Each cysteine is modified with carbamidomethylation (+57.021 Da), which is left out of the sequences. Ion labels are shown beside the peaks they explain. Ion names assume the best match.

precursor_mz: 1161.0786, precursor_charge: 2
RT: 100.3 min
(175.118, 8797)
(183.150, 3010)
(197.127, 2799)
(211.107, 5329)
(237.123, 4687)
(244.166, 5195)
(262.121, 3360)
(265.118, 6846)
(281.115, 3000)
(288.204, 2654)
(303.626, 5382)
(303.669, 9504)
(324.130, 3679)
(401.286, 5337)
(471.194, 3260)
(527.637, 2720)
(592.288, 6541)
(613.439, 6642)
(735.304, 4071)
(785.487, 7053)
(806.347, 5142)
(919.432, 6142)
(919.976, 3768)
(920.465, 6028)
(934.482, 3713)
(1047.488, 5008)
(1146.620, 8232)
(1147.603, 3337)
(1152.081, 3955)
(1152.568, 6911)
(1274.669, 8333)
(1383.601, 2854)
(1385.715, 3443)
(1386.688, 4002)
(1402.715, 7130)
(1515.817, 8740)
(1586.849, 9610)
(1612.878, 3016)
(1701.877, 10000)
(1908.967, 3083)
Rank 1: no confident match

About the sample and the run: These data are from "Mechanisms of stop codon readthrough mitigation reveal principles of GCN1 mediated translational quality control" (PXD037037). Species listed for the study: Caenorhabditis elegans and Homo sapiens. The digestion used trypsin. The instrument in this experiment was Q Exactive HF; ions were fragmented by HCD.